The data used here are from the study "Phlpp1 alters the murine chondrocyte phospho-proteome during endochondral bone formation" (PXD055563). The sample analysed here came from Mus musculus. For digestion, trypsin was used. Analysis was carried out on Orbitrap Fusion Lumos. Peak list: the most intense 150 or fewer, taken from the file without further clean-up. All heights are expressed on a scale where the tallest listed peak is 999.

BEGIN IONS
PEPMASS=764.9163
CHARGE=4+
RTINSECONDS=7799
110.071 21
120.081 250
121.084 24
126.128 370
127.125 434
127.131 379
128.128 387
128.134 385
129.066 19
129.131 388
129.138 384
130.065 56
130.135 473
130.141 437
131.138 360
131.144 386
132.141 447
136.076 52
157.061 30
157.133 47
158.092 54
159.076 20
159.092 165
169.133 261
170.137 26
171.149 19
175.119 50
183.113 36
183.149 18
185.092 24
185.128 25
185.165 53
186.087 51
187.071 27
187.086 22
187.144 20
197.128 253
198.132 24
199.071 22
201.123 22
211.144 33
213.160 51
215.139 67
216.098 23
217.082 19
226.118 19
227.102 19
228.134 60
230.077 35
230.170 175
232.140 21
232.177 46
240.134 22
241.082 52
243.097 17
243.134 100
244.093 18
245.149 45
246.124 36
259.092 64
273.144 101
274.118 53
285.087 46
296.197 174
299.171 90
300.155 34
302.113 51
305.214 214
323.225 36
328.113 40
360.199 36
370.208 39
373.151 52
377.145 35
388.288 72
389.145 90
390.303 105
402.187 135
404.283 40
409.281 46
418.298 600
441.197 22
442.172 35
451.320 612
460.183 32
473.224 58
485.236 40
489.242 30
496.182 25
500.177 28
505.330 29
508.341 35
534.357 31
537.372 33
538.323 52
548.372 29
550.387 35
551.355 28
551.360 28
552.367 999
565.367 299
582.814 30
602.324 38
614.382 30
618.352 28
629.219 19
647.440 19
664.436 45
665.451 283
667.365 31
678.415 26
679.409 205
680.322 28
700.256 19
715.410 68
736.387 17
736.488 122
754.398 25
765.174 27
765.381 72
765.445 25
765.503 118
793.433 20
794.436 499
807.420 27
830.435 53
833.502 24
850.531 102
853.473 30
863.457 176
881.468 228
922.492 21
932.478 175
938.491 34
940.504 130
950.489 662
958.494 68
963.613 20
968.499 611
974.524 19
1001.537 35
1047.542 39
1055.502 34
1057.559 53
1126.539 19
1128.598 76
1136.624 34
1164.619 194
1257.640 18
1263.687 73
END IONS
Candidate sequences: {"[+304.2071]-LFNDSSPVVLEESWDALNAITK[+304.2071]": 0.99}
PTMs: a TMTpro tag on the N-terminus and a TMTpro tag on K22; Matched intensity: 82%; Cleavages seen: 14 of 21; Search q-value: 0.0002; From protein: Stalled ribosome sensor GCN1 (Gcn1, E9PVA8); Location: 2200-2221; Protein's organism: Mus musculus; Measured neutral mass: 3055.636 Da; Order not fixed by the main ion series: P7-V8, L10-A16
Interpreted peaks: imm F = 120.08, imm F 13C = 121.08, tag reporter = 126.13, tag reporter = 127.13, tag reporter = 127.13, tag reporter = 128.13, tag reporter = 128.13, tag reporter = 129.13, tag reporter = 129.14, tag reporter = 130.14, tag reporter = 130.14, tag reporter = 131.14, tag reporter = 131.14, tag reporter = 132.14, internal AL-CO = 157.13, internal NA-CO = 158.09, internal DA-CO = 159.08, imm W = 159.09, internal PV-CO = 169.13, internal PV-CO 13C = 170.14, internal SP = 185.09, internal AL = 185.13, internal VL-CO = 185.17, internal NA = 186.09, internal DA = 187.07, internal IT-CO = 187.14, internal PV = 197.13, internal PV 13C = 198.13, internal ES-H2O = 199.07, internal VL = 213.16, internal IT = 215.14, internal ES = 217.08, internal LN = 228.13, internal ND = 230.08, internal EE-H2O = 241.08, internal LE = 243.13, internal SW-CO = 246.12, internal EE = 259.09, internal SW = 274.12, internal PVV = 296.20, internal ALN = 299.17, internal DAL = 300.16, internal WD = 302.11, tag ion = 305.21, internal ALNA = 370.21, internal WDA = 373.15, internal FND = 377.15, internal SWD = 389.15, a1 = 390.30, internal PVVL = 409.28, b1 = 418.30, y1 = 451.32, internal SWDA = 460.18, y2-H2O = 534.36, a2 = 537.37, internal PVVLE = 538.32, y2 = 552.37, b2 = 565.37, y3-H2O = 647.44, y3 = 665.45, internal PVVLEE = 667.37, b3 = 679.41, y4 = 736.49, b4 = 794.44, y5-NH3 = 833.50, y5 = 850.53, a5 = 853.47, b5-H2O = 863.46, b5 = 881.47, a6 = 940.50, b6-H2O = 950.49, y6 = 963.61, b6 = 968.50, b7-H2O = 1047.54, a8 = 1136.62, b8 = 1164.62, b9 = 1263.69